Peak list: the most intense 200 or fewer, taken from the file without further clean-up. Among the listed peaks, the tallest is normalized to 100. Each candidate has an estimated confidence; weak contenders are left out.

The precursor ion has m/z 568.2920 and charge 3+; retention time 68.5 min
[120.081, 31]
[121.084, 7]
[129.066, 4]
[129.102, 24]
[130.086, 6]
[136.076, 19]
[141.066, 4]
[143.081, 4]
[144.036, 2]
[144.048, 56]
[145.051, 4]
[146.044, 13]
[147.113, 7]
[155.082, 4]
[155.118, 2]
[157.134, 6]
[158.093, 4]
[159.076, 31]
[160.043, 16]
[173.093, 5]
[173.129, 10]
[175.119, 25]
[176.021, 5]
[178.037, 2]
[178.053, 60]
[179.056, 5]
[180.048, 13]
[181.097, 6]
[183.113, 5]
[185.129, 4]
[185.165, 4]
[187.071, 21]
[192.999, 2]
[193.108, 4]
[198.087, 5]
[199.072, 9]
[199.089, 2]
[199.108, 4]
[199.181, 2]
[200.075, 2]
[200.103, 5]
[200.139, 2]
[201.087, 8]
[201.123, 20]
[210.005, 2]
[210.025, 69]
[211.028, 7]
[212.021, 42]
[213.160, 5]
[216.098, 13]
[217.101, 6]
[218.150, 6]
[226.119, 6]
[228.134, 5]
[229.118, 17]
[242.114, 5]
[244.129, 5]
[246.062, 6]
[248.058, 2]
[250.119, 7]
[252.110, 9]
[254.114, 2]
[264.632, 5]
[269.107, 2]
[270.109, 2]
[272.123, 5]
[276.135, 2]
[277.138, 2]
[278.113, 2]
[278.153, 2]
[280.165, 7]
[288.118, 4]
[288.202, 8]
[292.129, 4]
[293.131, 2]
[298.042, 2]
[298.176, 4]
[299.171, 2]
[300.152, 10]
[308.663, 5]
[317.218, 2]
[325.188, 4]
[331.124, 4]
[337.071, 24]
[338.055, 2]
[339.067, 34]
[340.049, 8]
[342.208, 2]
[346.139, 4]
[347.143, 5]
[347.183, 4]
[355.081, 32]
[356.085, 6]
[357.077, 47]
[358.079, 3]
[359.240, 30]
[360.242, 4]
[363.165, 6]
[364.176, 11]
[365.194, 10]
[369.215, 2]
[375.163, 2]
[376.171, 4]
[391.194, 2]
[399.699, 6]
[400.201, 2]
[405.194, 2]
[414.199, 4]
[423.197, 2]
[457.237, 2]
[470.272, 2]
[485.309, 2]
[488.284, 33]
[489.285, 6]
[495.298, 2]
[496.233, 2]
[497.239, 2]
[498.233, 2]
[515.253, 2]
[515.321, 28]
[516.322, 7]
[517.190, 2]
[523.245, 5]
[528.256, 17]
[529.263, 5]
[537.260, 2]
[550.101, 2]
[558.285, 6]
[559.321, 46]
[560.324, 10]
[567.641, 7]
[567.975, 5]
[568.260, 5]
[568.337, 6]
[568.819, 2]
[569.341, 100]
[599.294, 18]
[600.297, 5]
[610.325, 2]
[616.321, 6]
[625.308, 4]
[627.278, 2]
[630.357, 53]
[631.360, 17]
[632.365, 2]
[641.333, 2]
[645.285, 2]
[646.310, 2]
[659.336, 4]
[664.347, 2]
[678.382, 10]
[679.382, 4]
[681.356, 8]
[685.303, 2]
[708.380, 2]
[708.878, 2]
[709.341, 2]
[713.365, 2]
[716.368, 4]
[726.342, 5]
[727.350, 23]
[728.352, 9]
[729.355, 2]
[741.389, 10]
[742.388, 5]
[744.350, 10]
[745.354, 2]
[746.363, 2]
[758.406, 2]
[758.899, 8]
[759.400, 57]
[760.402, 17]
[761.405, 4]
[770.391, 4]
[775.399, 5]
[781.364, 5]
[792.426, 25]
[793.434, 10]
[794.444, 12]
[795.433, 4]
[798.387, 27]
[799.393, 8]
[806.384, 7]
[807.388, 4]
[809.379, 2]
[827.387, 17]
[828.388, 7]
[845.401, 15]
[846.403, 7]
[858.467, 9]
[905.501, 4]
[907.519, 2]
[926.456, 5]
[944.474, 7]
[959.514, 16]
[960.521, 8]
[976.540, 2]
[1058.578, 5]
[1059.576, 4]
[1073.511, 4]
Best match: DATNDKVTVEAAEAIR
Estimated confidence: 0.99
Formula: C70H119N21O28; Error: +0.5 ppm; Cleavages seen: 13 of 15; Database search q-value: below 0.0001; Source protein: Isocitrate dehydrogenase [NADP] (NEMVEDRAFT_v1g205753, A7S2F7); Position in protein: 33-48; Measured neutral mass: 1701.854 Da; Order not shown by the fragments: D1-A2, N4-D5
Fragment annotation: y(1)-NH3 = 158.093, a(2) = 159.076, y(1) = 175.119, b(2) = 187.071, EAA-H2O internal = 254.114, EAA internal = 272.123, y(5)(2+) = 280.165, b(3) = 288.118, y(2) = 288.202, TND internal = 331.124, y(3)-NH3 = 342.208, y(3) = 359.240, y(3) iso1 = 360.242, b(8)-H2O(2+) = 414.199, NDKV internal = 457.237, y(4)-H2O = 470.272, y(4) = 488.284, y(4) iso1 = 489.285, b(5) = 517.190, b(10)-H2O(2+) = 528.256, b(10)(2+) = 537.260, y(5) = 559.321, y(5) iso1 = 560.324, b(12)-H2O(2+) = 599.294, b(6)-H2O = 627.278, y(6) = 630.357, y(6) iso1 = 631.360, y(6) iso2 = 632.365, b(6) = 645.285, y(13)(2+) = 708.380, y(13)(2+) iso1 = 708.878, b(7)-H2O = 726.342, y(7)-H2O = 741.389, y(7)-H2O iso1 = 742.388, b(7) = 744.350, b(7) iso1 = 745.354, y(14)(2+) = 758.899, y(7) = 759.400, y(7) iso1 = 760.402, y(7) iso2 = 761.405, b(8)-H2O = 827.387, b(8)-H2O iso1 = 828.388, b(8) = 845.401, b(8) iso1 = 846.403, y(8) = 858.467, b(9)-H2O = 926.456, b(9) = 944.474, y(9) = 959.514, y(9) iso1 = 960.521, y(10) = 1058.578, y(10) iso1 = 1059.576, b(10) = 1073.511

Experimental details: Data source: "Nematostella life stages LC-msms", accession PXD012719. The biological source of the sample is Nematostella vectensis. The peptides result from digestion with trypsin. How were the spectra acquired? On Q Exactive, using HCD.